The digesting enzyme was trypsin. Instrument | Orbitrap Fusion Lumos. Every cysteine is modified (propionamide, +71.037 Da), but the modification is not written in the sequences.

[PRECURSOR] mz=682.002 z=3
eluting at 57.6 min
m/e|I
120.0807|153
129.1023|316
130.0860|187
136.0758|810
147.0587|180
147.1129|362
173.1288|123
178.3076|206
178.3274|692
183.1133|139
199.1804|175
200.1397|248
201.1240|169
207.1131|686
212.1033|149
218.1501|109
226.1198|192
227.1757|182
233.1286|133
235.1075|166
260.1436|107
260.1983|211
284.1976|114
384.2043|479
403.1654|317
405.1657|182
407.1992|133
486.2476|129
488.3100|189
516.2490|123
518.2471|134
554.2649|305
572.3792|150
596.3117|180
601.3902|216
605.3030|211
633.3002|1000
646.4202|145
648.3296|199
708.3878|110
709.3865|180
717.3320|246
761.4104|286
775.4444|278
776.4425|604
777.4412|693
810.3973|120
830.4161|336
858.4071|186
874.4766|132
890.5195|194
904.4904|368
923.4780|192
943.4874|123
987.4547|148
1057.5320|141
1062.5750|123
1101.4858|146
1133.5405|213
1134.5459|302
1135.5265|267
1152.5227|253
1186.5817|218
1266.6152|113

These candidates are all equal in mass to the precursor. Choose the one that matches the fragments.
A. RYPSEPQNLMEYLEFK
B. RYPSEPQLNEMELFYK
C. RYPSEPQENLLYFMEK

Answer: C
Matched b and y ions: 4 for A, 6 for B and 12 for C.

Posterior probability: 99%
Peaks accounted for:
m/z 120.0807: F immonium
m/z 129.1023: y1-H2O
m/z 130.0860: y1-NH3
m/z 136.0758: Y immonium
m/z 147.1129: y1
m/z 407.1992: y3
m/z 486.2476: b4-H2O
m/z 554.2649: y4
m/z 605.3030: a5
m/z 633.3002: b5
m/z 717.3320: y5
m/z 810.3973: b13-H2O^2
m/z 830.4161: y6
m/z 858.4071: b7
m/z 943.4874: y7
m/z 987.4547: b8
m/z 1057.5320: y8
m/z 1101.4858: b9
m/z 1186.5817: y9